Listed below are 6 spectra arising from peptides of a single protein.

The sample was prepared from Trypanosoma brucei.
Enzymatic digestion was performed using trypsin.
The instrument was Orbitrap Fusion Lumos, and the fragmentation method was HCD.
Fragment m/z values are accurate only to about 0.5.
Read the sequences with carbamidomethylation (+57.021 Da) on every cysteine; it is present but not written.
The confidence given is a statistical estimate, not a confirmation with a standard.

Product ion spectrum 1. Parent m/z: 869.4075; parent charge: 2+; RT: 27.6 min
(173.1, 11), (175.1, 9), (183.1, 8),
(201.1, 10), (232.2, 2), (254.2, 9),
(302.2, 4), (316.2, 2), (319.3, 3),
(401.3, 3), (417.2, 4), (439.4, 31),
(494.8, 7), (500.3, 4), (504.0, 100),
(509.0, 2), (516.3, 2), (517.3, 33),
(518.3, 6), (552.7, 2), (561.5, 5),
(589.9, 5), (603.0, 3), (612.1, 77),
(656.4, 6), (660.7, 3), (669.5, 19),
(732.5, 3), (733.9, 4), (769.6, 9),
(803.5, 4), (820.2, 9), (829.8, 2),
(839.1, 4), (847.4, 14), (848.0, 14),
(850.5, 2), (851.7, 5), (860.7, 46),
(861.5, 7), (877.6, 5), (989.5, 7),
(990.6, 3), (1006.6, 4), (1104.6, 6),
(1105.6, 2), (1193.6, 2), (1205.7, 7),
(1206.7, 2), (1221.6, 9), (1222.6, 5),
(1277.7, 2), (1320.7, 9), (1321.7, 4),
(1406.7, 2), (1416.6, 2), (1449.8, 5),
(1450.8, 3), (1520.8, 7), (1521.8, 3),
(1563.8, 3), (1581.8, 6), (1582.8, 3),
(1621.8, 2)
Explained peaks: 175.1 (y1+), 232.2 (y2+), 319.3 (y3+), 517.3 (y5+), 877.6 (y8+), 439.4 (y8++), 1006.6 (y9+), 504.0 (y9++), 561.5 (y10++), 612.1 (y11++), 669.5 (y12++), 733.9 (y13++), 769.6 (y14++), 820.2 (y15++), 201.1 (b2+), 401.3 (b4+), 516.3 (b5+), 732.5 (b7+), 1221.6 (b11+), 1563.8 (b15+), 302.2 (y3-NH3+), 500.3 (y5-NH3+), 656.4 (y6-NH3+), 803.5 (y7-NH3+), 989.5 (y9-NH3+), 1104.6 (y10-NH3+), 1205.7 (y11-NH3+), 1320.7 (y12-NH3+), 1449.8 (y13-NH3+), 1520.8 (y14-NH3+), 1621.8 (y15-NH3+), 183.1 (b2-H2O+), 254.2 (b3-H2O+), 173.1 (a2+), 1193.6 (a11+), 860.7 (precursor-H2O++), 518.3 (y5+ M+1), 990.6 (y9-NH3+ M+1), 1105.6 (y10-NH3+ M+1), 1206.7 (y11-NH3+ M+1), 1321.7 (y12-NH3+ M+1), 1450.8 (y13-NH3+ M+1), 1521.8 (y14-NH3+ M+1)
Best candidate: VTAEDTDEGFRPTSGR
Estimated probability: 99%

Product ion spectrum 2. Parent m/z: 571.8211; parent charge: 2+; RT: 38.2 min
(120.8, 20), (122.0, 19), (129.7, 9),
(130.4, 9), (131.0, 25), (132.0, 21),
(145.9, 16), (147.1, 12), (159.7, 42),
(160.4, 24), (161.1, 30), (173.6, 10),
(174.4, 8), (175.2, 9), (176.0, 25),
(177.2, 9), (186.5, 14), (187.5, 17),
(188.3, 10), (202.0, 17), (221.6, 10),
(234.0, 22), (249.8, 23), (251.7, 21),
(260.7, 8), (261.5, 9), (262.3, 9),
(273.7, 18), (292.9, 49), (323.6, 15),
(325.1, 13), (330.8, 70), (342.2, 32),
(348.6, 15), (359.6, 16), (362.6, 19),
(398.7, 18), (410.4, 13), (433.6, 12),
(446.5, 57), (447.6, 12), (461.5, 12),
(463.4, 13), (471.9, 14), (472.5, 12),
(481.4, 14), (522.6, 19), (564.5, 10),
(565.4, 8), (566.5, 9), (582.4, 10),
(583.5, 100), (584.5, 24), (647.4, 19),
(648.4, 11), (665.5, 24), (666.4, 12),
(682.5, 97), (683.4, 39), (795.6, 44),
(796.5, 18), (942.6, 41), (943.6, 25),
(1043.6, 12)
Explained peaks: 175.2 (y1+), 446.5 (y4+), 583.5 (y5+), 682.5 (y6+), 342.2 (y6++), 795.6 (y7+), 942.6 (y8+), 471.9 (y8++), 1043.6 (y9+), 522.6 (y9++), 461.5 (b4+), 665.5 (y6-NH3+), 447.6 (y4+ M+1), 584.5 (y5+ M+1), 666.4 (y6-NH3+ M+1), 683.4 (y6+ M+1), 796.5 (y7+ M+1), 943.6 (y8+ M+1)
Best candidate: VTFIVHGVDR
Estimated probability: 99%

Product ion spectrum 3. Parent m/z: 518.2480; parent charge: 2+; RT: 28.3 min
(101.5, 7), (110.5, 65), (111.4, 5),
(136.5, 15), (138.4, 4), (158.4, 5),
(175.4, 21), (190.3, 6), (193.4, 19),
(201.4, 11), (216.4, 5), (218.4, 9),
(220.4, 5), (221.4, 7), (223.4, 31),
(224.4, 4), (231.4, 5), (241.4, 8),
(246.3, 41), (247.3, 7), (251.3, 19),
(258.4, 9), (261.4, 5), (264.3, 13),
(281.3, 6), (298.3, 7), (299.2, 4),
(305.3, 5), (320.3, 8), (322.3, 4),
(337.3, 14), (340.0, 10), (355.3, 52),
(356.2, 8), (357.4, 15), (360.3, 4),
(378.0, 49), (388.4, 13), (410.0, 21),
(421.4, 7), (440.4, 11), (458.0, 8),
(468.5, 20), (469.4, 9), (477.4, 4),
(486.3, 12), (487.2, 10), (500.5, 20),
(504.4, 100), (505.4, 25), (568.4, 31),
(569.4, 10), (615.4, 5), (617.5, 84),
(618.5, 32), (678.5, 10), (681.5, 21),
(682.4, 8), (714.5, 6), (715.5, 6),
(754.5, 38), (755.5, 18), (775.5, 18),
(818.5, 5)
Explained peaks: 322.3 (y2+), 421.4 (y3+), 568.4 (y4+), 681.5 (y5+), 818.5 (y6+), 410.0 (y6++), 355.3 (b3+), 615.4 (b5+), 714.5 (b6+), 305.3 (y2-NH3+), 337.3 (b3-H2O+), 356.2 (b3+ M+1), 569.4 (y4+ M+1), 682.4 (y5+ M+1)
Best candidate: GCHIFVM(ox)R
Estimated probability: 99%

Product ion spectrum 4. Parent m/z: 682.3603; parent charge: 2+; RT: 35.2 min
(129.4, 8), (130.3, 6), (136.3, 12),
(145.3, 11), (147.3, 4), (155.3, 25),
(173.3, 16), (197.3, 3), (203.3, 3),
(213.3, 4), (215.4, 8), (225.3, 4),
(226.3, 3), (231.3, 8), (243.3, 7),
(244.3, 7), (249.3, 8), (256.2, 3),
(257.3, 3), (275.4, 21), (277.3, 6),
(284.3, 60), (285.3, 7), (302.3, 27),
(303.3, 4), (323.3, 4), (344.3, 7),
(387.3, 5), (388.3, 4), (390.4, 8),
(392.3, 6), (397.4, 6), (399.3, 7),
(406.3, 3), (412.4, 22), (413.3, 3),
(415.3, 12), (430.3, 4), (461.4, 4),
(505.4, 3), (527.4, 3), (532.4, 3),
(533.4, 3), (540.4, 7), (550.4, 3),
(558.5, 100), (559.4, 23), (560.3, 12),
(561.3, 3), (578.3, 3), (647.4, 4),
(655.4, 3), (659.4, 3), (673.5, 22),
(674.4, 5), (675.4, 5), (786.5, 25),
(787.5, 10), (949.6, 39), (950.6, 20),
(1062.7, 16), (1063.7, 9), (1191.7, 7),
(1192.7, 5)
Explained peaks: 147.3 (y1+), 275.4 (y2+), 390.4 (y3+), 461.4 (y4+), 558.5 (y5+), 786.5 (y7+), 949.6 (y8+), 1062.7 (y9+), 1191.7 (y10+), 173.3 (b2+), 302.3 (b3+), 415.3 (b4+), 578.3 (b5+), 257.3 (y2-H2O+), 540.4 (y5-H2O+), 655.4 (y6-H2O+), 155.3 (b2-H2O+), 284.3 (b3-H2O+), 397.4 (b4-H2O+), 145.3 (a2+), 387.3 (a4+), 550.4 (a5+), 136.3 (imm Y), 559.4 (y5+ M+1), 787.5 (y7+ M+1), 950.6 (y8+ M+1), 1063.7 (y9+ M+1), 1192.7 (y10+ M+1)
Best candidate: ATELYLDPADKK
Estimated probability: 99%

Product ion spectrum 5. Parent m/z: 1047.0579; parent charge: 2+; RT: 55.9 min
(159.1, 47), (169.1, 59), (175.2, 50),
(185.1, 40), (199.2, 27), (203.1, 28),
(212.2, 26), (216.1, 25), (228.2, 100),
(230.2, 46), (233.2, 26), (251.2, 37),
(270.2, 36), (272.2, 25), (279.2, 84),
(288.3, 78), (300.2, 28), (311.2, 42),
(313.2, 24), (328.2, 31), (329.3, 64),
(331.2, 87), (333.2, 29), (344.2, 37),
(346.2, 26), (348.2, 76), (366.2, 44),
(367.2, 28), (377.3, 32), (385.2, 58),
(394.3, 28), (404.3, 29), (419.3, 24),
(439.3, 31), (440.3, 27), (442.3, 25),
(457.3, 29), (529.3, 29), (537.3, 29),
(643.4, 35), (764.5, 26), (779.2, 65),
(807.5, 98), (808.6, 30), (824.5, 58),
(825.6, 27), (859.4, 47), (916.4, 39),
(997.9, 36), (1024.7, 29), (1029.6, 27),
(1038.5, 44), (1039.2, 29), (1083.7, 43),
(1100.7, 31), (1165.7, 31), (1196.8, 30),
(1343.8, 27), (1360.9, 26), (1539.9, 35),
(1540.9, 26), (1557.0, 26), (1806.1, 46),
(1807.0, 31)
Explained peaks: 175.2 (y1+), 288.3 (y2+), 824.5 (y7+), 1100.7 (y9+), 1360.9 (y11+), 1557.0 (y13+), 779.2 (y13++), 859.4 (y14++), 916.4 (y15++), 997.9 (y16++), 377.3 (b3+), 537.3 (b4+), 1806.1 (b15+), 270.2 (y2-H2O+), 457.3 (y4-NH3+), 1343.8 (y11-NH3+), 1038.5 (precursor-H2O++), 825.6 (y7+ M+1), 1807.0 (b15+ M+1)
Best candidate: VYNCPVFIYIPPRGELR
Estimated probability: 99%

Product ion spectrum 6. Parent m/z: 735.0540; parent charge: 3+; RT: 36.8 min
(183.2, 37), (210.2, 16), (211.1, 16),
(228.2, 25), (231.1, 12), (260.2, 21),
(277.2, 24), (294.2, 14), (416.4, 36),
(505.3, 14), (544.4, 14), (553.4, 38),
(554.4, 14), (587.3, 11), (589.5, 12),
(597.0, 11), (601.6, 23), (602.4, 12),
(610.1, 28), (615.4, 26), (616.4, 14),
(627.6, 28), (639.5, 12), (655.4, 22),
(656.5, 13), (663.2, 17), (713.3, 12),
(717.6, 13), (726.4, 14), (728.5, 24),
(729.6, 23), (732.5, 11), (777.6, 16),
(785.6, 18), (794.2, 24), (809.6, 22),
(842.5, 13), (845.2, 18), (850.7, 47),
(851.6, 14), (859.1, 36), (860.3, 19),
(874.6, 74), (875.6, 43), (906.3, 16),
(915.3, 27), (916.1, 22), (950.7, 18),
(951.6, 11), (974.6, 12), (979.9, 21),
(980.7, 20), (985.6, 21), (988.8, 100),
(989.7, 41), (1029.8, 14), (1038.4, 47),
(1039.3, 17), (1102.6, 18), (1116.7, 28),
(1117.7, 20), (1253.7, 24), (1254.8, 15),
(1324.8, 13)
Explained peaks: 260.2 (y2+), 416.4 (y4+), 553.4 (y5+), 777.6 (y7+), 874.6 (y8+), 1116.7 (y10+), 1253.7 (y11+), 627.6 (y11++), 1324.8 (y12+), 663.2 (y12++), 794.2 (y14++), 850.7 (y15++), 915.3 (y16++), 988.8 (y17++), 1038.4 (y18++), 228.2 (b2+), 732.5 (b6+), 950.7 (b8+), 544.4 (b9++), 601.6 (b10++), 597.0 (b15+++), 985.6 (y9-NH3+), 210.2 (b2-H2O+), 554.4 (y5+ M+1), 875.6 (y8+ M+1), 951.6 (b8+ M+1), 1117.7 (y10+ M+1), 1254.8 (y11+ M+1)
Best candidate: KVFEIDFAHNQPSHHGVIK
Estimated probability: 99%

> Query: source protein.
Acetyl-CoA carboxylase, putative (Tb08.10K10.720, Q57YR7).